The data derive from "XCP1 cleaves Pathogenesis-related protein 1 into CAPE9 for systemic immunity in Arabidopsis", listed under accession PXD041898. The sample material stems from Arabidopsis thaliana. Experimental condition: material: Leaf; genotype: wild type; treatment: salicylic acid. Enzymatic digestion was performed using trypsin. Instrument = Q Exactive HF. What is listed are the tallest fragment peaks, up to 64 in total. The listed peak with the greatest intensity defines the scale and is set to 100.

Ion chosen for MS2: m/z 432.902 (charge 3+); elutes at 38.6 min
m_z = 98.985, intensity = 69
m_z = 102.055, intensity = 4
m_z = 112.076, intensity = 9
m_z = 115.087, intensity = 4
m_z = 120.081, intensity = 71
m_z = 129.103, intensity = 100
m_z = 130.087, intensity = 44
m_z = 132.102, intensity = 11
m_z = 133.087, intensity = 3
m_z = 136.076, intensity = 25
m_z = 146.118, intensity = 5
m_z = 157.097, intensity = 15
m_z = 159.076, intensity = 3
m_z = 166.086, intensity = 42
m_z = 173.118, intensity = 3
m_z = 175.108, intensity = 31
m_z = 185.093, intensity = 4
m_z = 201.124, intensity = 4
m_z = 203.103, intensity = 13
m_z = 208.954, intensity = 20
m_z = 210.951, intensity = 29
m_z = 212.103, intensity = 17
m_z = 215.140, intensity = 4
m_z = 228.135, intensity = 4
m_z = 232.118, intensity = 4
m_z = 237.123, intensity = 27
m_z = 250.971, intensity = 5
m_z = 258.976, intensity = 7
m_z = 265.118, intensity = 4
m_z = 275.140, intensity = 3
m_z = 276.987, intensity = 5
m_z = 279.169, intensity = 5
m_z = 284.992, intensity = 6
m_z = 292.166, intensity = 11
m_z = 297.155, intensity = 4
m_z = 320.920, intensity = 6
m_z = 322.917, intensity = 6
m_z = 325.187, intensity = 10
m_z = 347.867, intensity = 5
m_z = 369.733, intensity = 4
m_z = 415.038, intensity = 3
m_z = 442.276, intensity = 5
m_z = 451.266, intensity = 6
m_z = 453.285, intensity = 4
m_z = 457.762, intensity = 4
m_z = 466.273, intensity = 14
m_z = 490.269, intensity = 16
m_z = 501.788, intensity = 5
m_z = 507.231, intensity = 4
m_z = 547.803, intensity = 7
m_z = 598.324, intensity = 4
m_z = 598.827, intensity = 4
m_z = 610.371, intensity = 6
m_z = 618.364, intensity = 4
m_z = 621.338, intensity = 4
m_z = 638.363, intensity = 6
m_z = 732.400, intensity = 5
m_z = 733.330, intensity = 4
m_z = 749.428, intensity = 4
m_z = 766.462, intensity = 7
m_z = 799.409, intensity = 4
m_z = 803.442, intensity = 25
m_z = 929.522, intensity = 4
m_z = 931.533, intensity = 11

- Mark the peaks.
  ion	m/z
y1	166.086
y2	279.169
y4	490.269
y5	618.364
y6	732.400
y7	803.442
y8	931.533
y8++	466.273
y9++	547.803
y10++	598.324
b2	203.103
y8-NH3++	457.762
b2-H2O	185.093
a2	175.108
int. PNL	325.187
int. KANK	442.276
int. KPNL	453.285
imm. F	120.081
imm. Y	136.076
y10++ iso1	598.827

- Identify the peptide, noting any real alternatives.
  TTYKANKPNLF (0.99)